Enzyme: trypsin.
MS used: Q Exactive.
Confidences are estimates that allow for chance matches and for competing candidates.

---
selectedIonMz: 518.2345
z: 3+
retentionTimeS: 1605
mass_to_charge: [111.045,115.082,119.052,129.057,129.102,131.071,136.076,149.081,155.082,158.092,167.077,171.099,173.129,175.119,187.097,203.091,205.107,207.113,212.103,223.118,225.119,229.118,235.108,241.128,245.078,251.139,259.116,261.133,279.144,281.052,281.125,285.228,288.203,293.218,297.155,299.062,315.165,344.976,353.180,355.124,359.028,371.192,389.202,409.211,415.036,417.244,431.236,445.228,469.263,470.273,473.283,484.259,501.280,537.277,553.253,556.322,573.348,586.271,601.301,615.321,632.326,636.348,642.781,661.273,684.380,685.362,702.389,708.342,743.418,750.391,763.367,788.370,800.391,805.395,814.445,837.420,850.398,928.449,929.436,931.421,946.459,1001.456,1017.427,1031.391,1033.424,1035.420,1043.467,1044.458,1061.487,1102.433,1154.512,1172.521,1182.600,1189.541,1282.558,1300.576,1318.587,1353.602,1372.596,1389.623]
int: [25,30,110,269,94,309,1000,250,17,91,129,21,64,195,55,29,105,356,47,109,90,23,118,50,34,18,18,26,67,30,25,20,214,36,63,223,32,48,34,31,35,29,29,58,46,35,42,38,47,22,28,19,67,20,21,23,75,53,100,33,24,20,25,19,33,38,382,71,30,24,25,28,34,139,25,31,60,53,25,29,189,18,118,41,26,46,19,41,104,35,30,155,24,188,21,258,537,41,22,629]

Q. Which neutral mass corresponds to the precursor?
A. By the relation M = (m/z − 1.00728) × 3, M is 1551.682 Da.

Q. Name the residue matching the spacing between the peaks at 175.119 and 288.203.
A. Between the peaks lies a gap of 113.084, matching leucine or isoleucine (L/I), for which the residue mass is 113.084.

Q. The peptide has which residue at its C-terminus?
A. Arginine, symbol R.

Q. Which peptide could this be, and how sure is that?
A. YAEQDEDERELR - 99%

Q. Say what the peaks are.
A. 175.119 (y1), 288.203 (y2), 417.244 (y3), 573.348 (y4), 702.389 (y5), 409.211 (y6++), 946.459 (y7), 1061.487 (y8), 1189.541 (y9), 1318.587 (y10), 1389.623 (y11), 235.108 (b2), 158.092 (y1-NH3), 556.322 (y4-NH3), 684.380 (y5-H2O), 685.362 (y5-NH3), 800.391 (y6-NH3), 928.449 (y7-H2O), 929.436 (y7-NH3), 1043.467 (y8-H2O), 1044.458 (y8-NH3), 1172.521 (y9-NH3), 586.271 (y9-H2O++), 1300.576 (y10-H2O), 1372.596 (y11-NH3), 207.113 (a2), 245.078 (int(DE)), 136.076 (imm. Y)

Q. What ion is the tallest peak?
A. The signal at m/z 136.076 corresponds to imm. Y, namely the immonium ion of tyrosine.

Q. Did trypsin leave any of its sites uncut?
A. Count: 1. Location: after R9.

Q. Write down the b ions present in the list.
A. b2.

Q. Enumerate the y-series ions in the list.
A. y1, y2, y3, y4, y5, y6, y7, y8, y9, y10 and y11.